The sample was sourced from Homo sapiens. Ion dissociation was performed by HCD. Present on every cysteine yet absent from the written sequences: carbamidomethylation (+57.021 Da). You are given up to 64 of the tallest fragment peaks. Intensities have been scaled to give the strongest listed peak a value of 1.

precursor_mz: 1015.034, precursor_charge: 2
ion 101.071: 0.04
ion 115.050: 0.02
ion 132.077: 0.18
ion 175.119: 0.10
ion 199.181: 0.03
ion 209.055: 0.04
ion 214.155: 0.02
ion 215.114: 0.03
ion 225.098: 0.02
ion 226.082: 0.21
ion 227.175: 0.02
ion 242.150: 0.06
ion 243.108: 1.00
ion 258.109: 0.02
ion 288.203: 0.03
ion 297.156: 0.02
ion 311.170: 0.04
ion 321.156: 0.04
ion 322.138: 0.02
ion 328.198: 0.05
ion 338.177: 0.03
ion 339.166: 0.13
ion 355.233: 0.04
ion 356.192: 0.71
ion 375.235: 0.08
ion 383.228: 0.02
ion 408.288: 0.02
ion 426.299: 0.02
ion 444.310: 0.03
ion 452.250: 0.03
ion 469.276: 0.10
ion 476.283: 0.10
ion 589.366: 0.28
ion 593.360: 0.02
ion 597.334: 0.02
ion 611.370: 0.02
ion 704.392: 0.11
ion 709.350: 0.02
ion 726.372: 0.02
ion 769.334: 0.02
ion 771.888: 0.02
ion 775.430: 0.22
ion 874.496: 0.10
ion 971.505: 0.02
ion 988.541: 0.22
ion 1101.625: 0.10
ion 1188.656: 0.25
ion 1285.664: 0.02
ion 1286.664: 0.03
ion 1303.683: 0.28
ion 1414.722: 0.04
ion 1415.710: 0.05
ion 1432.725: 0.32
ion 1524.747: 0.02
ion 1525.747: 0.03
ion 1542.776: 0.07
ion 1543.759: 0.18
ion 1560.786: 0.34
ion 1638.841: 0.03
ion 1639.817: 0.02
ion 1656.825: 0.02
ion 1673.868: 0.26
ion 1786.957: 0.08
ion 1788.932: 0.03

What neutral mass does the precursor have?
2028.053 Da, found by subtracting 1.00728 from the m/z and multiplying the difference by 2.

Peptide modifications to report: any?
No reportable modification.

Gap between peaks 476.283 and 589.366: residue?
Observed 113.083, residue mass 113.084, matched to leucine or isoleucine (L/I).

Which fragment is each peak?
- 175.119: y1 +R
- 288.203: y2 +L
- 375.235: y3 +S
- 476.283: y4 +T
- 589.366: y5 +L
- 704.392: y6 +D
- 775.430: y7 +A
- 874.496: y8 +V
- 988.541: y9 +N
- 1101.625: y10 +L
- 1188.656: y11 +S
- 1303.683: y12 +D
- 1432.725: y13 +E
- 1560.786: y14 +Q
- 1673.868: y15 +L
- 1786.957: y16 +L
- 243.108: b2 +NQ
- 356.192: b3 +L
- 469.276: b4 +L
- 597.334: b5 +Q
- 726.372: b6 +E
- 971.505: y9-NH3
- 1285.664: y12-H2O
- 1286.664: y12-NH3
- 1414.722: y13-H2O
- 1415.710: y13-NH3
- 1542.776: y14-H2O
- 1543.759: y14-NH3
- 771.888: y14-H2O 2+
- 225.098: b2-H2O
- 226.082: b2-NH3
- 339.166: b3-NH3
- 452.250: b4-NH3
- 709.350: b6-NH3
- 215.114: a2
- 328.198: a3
- 199.181: internal-LL-CO
- 214.155: internal-QL-CO
- 227.175: internal-LL
- 242.150: internal-QL
- 258.109: internal-QE
- 355.233: internal-QLL
- 101.071: imm. Q

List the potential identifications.
NQLLQEDSLNVADLTSLR
P(correct): 0.99

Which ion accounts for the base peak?
m/z 243.108: b2, the first 2 residues (NQ), charge 1+.

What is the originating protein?
Proteasome activator complex subunit 2 (PSME2, Q9UL46), residues 44 to 61.